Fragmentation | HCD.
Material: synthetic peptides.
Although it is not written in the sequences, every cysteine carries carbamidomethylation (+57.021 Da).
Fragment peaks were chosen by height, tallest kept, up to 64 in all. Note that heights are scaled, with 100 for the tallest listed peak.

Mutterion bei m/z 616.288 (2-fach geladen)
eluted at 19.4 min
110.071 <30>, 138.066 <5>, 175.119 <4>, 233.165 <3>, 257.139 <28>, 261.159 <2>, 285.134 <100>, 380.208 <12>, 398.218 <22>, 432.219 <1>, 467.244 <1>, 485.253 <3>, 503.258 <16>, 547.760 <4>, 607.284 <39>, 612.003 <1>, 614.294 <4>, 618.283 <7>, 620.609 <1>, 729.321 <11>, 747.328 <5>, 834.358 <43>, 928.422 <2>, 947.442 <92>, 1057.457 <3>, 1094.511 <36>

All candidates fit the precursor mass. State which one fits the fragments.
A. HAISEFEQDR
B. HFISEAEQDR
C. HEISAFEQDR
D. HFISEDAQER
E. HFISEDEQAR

D - HFISEDAQER.

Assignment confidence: 99%
Ions assigned: 175.119 (y1), 432.219 (y3), 503.258 (y4), 618.283 (y5), 747.328 (y6), 834.358 (y7), 947.442 (y8), 1094.511 (y9), 547.760 (y9^2+), 285.134 (b2), 398.218 (b3), 485.253 (b4), 614.294 (b5), 729.321 (b6), 928.422 (b8), 1057.457 (b9), 380.208 (b3-18), 467.244 (b4-18), 257.139 (a2), 607.284 (prec-18^2+), 233.165 (int. FI-28), 261.159 (int. FI), 110.071 (H immonium)